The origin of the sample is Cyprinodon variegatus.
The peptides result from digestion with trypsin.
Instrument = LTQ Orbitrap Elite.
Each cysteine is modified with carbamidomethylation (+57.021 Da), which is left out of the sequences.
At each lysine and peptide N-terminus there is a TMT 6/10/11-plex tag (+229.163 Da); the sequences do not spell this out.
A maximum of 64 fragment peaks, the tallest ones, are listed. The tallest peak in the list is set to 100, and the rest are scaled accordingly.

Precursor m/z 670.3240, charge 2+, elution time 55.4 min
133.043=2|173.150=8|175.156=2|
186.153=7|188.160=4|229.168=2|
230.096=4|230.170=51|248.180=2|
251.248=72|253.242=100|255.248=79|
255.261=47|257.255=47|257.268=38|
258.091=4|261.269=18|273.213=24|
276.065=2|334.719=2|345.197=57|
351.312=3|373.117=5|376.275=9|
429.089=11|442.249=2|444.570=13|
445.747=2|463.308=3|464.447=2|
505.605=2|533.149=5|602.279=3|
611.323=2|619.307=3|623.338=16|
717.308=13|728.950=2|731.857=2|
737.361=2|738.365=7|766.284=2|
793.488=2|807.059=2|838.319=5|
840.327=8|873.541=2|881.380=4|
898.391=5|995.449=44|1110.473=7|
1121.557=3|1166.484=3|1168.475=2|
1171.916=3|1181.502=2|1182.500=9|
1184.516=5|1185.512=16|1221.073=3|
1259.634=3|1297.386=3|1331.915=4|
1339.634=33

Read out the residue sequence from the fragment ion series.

At charge 2+, a precursor m/z of 670.3240 gives a neutral mass of 1338.633 Da.

The y ions, taken from the C-terminus, build up from water plus a proton (19.018):
y1 376.275: +357.257 = K(+229.16)
y2 463.308: +87.033 = S
y3 623.338: +160.030 = C(+57.02)
y4 738.365: +115.027 = D
y5 898.391: +160.026 = C(+57.02)
y6 995.449: +97.058 = P
Subtract the last y ion from the whole peptide (MH+): 344.19 = D with the terminal +229.16

In the b series, reading runs from the N-terminus and begins at a proton (1.007):
b1 345.197: +344.190 = D with the terminal +229.16
b2 442.249: +97.052 = P
b3 602.279: +160.030 = C(+57.02)
b4 717.308: +115.029 = D
End of the b ladder to MH+ - H2O: 604.32 = a gap, left open

Sequence matched: DPCDCSK (theoretical mass 1338.631 Da).

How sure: 0.99
Fragment annotation:
* 376.28 = y1
* 463.31 = y2
* 623.34 = y3
* 738.37 = y4
* 898.39 = y5
* 995.45 = y6
* 345.20 = b1
* 442.25 = b2
* 602.28 = b3
* 717.31 = b4
* 1339.63 = p
* 133.04 = C(cam) immonium
* 230.17 = intact tag